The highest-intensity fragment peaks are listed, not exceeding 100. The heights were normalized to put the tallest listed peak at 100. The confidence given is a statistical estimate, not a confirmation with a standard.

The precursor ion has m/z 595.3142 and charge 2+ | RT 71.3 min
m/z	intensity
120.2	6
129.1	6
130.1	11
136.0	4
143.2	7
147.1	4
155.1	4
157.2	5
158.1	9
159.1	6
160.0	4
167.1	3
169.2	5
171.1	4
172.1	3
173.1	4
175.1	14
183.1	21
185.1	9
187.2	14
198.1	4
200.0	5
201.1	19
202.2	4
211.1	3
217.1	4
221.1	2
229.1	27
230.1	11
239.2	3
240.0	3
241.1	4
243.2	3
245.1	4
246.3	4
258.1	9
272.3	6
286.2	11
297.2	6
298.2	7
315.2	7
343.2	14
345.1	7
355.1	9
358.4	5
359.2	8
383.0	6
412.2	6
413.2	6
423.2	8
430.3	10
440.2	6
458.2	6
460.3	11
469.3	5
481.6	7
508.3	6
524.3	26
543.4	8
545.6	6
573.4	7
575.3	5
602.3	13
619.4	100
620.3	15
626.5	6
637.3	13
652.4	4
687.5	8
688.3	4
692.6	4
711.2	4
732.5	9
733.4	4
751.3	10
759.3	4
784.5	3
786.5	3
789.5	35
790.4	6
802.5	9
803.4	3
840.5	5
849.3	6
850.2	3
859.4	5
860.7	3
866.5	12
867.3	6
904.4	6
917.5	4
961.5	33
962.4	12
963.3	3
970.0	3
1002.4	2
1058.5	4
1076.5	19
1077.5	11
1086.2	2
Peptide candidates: {"LDGDGLPFTVR": "99%"}
Modifications: none; Elemental formula: C53H84N14O17; Calculated mass: 1188.6139 Da; Precursor mass error: -0.0 ppm; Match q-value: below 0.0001; Observed mass: 1188.614 Da
Assigned peaks:
175.1 y1
619.4 y5
732.5 y6
789.5 y7
904.4 y8
961.5 y9
1076.5 y10
229.1 b2
286.2 b3
458.2 b5
157.2 y1-H2O
158.1 y1-NH3
211.1 b2-H2O
440.2 b5-H2O
201.1 a2
258.1 a3
120.2 imm(F)
620.3 y5 isotope
733.4 y6 isotope
790.4 y7 isotope
962.4 y9 isotope
1077.5 y10 isotope

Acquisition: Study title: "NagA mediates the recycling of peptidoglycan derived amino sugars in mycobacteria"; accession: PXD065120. Taxonomy: Mycolicibacterium smegmatis. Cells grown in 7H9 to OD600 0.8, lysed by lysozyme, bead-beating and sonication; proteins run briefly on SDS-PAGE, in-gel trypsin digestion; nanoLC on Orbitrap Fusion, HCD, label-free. Recorded for this sample: material: whole cells; medium: Middlebrook 7H9; time: mid-exponential phase (OD600 0.8); genotype: wild type. Proteolytic enzyme: trypsin. Which instrument? Orbitrap Fusion. Fragments were measured at unit resolution, so match them within 0.5 m/z.